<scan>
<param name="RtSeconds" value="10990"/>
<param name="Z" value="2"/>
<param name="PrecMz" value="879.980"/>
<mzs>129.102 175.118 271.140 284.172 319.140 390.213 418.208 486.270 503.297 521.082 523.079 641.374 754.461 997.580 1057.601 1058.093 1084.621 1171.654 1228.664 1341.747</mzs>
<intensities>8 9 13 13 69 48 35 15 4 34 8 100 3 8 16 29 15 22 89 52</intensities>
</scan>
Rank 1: FGNVLGSSGSVIPLFHK
ID confidence: 0.99
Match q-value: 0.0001 | From protein: Polysaccharide biosynthesis protein (wbpM, Q88LX2) | Organism: Pseudomonas putida | Measured neutral mass: 1757.945 Da | Residues whose order the peaks leave open: F1-N3, G9-V11, P13-F15, H16-K17
Assignments:
  284.172 y2
  641.374 y5
  754.461 y6
  997.580 y9
  1084.621 y10
  1171.654 y11
  1228.664 y12
  1341.747 y13
  319.140 b3
  418.208 b4
  129.102 y1-H2O
  390.213 a4
  271.140 int. GNV

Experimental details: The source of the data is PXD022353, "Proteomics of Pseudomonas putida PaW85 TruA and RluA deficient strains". organism=Pseudomonas putida KT2440. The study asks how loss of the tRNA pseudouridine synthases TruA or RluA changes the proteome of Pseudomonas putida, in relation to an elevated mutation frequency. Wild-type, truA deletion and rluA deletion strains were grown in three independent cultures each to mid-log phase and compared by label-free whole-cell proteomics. Sample conditions: strain: PaW85 (KT2440 isogenic); material: whole cells; genotype: wild type; medium: M9 glucose + casamino acids; time: mid-log phase. Digest: trypsin. Spectra were acquired on LTQ Orbitrap XL.